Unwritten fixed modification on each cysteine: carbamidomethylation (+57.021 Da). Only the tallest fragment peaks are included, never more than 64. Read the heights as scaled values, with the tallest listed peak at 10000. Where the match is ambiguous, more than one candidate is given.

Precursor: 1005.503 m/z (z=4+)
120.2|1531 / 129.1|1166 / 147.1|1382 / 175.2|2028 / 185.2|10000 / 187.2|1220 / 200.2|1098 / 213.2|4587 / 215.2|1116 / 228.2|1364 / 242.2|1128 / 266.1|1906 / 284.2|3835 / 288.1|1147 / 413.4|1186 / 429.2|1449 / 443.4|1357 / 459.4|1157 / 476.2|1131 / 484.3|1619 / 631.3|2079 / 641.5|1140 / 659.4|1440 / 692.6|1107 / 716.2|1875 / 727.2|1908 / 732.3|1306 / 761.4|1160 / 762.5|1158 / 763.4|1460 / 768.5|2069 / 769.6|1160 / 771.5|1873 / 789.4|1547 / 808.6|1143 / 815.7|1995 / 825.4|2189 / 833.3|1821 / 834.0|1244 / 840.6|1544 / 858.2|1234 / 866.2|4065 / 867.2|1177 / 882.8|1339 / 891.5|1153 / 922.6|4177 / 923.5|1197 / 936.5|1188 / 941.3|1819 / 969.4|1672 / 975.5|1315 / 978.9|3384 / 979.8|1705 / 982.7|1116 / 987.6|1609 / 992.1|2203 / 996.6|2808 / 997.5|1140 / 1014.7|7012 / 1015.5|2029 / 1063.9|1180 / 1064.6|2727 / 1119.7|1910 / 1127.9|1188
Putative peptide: IVSEFGRDANDTGSTDVQVALLTAQINHLQGHFAEHK
Match probability: 0.55
Could also be: IVSEFGRGENDSGSTEVQVALLTAQINHLQGHFAEHK (confidence 0.45)
Identified fragments, taking the likeliest candidate: 120.2 (Imm-F), 129.1 (y1-H2O), 147.1 (y1), 185.2 (a2), 213.2 (b2), 266.1 (y2-H2O), 284.2 (y2), 413.4 (y7 2+ or y3), 429.2 (b4), 484.3 (y4), 631.3 (y5), 659.4 (y11 2+), 768.5 (y6), 769.6 (y6 isotope), 771.5 (b7-H2O), 789.4 (b7), 815.7 (y14 2+), 825.4 (y7), 866.2 (y15 2+), 922.6 (y16 2+), 936.5 (y8-NH3), 975.5 (b9), 978.9 (y17 2+), 987.6 (b19-H2O 2+), 996.6 (b19 2+), 1014.7 (y18 2+), 1064.6 (y19 2+)

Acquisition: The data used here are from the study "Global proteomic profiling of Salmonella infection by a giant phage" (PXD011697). Cells pelleted, boiled in SDS buffer, separated on 12% SDS-PAGE, each lane cut into six slices, reduced (TCEP), alkylated (iodoacetamide), trypsin digested in gel; HPLC-ESI-MS/MS on Orbitrap Fusion Lumos. Experimental condition: organism: Salmonella enterica serovar Typhimurium; material: cells; medium: M9CA medium with glucose. The peptides result from digestion with trypsin. MS used: Orbitrap Fusion Lumos. Fragment tolerance: 0.5 m/z.